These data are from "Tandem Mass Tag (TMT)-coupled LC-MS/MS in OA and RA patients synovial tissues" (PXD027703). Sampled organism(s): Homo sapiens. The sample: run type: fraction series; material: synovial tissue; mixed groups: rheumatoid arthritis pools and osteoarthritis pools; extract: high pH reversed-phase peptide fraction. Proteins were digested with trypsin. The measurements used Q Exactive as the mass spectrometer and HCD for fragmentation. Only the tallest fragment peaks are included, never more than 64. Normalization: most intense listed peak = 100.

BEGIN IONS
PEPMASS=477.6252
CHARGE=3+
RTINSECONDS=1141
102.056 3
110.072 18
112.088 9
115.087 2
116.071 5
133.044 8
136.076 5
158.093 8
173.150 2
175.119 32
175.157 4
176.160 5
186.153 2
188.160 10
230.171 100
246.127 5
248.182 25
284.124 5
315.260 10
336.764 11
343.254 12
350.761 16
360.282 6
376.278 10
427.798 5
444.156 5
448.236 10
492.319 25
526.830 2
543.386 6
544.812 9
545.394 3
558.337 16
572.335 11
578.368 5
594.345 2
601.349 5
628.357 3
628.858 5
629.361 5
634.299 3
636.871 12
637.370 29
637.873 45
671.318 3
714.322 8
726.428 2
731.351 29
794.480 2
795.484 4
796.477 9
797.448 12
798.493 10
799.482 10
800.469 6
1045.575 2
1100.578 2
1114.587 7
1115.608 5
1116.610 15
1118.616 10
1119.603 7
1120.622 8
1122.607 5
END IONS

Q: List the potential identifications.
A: [TMT6plex]-LK[TMT6plex]PGEC[Carbamidomethyl]LR
ID confidence: confident

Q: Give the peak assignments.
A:
cleaved tag 230.171
y1 175.119
y6 731.351
b5^2+ 492.319
b2^2+ 350.761
b1 343.254
b6^2+ 572.335
y3 448.236
a1 315.260
y7^2+ 544.812
R-17 immonium 112.088
y1-17 158.093
C(cam) immonium 133.044
y6-17 714.322
int. PGE 284.124
b4^2+ 427.798
int. PGEC[Carbamidomethyl] 444.156
E immonium 102.056
y5 634.299

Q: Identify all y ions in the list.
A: y1, y3, y5, y6 and y7.

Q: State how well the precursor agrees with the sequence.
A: Against the calculated m/z of 477.6233, the error is +4.0 ppm.

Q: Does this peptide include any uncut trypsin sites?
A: No missed cleavages.